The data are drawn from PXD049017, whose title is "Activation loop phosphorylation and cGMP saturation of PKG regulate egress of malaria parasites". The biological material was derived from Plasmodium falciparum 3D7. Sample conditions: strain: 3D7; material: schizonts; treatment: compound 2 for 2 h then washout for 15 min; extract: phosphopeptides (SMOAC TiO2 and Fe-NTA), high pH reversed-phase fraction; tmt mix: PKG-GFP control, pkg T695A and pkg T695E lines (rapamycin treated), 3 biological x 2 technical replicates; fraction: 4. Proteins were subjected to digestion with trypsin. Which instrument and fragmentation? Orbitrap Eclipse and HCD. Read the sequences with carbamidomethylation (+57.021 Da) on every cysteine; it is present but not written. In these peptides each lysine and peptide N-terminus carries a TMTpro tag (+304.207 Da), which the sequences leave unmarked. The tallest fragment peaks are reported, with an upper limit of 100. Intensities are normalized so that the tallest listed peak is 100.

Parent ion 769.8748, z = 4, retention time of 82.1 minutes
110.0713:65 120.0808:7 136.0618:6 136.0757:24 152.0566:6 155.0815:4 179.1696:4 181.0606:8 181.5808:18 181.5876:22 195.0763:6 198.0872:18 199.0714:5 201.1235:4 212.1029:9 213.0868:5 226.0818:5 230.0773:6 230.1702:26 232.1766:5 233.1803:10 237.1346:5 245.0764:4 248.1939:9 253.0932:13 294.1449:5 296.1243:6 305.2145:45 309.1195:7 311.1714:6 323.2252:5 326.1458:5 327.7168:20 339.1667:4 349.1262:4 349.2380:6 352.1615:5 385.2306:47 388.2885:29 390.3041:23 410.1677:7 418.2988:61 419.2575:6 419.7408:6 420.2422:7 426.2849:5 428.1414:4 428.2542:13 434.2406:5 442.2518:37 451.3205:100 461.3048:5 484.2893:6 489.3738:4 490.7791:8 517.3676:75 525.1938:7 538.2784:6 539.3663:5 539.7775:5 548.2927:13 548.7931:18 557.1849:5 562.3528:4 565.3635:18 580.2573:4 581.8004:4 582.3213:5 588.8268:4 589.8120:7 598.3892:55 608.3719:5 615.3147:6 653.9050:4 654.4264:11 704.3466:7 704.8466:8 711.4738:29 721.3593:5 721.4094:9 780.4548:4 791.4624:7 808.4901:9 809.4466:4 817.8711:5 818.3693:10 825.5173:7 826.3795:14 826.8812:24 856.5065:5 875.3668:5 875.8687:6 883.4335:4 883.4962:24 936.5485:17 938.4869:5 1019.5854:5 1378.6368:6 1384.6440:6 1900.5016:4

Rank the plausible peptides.
IVHDNPDT(ph)NDEDINM(ox)QNLFK (90%)

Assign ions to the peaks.
110.0713 -> imm(H), 120.0808 -> imm(F), 212.1029 -> NP internal, 213.0868 -> PD internal, 230.0773 -> DN internal, 237.1346 -> VH internal, 245.0764 -> DE internal, 253.0932 -> HD internal, 305.2145 -> intact tag, 327.7168 -> b_3²⁺, 352.1615 -> VHD internal, 385.2306 -> b_4²⁺, 390.3041 -> a_1, 418.2988 -> b_1, 442.2518 -> b_5²⁺, 451.3205 -> y_1, 489.3738 -> a_2, 490.7791 -> b_6²⁺, 517.3676 -> b_2, 539.7775 -> b_7-NH3²⁺, 548.2927 -> b_7²⁺, 548.7931 -> b_7²⁺ iso1, 589.8120 -> b_8-H3PO4²⁺, 598.3892 -> y_2, 654.4264 -> b_3, 704.3466 -> b_10-H3PO4²⁺, 704.8466 -> b_10-H3PO4²⁺ iso1, 711.4738 -> y_3, 808.4901 -> y_4-NH3, 825.5173 -> y_4, 826.3795 -> b_12-H3PO4²⁺, 826.8812 -> b_12-H3PO4²⁺ iso1, 875.3668 -> b_12²⁺, 875.8687 -> b_12²⁺ iso1, 883.4962 -> b_5, 936.5485 -> y_5-NH3

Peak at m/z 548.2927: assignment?
The m/z 548.2927 peak is b_7²⁺, meaning the first 7 residues (IVHDNPD), charge 2+.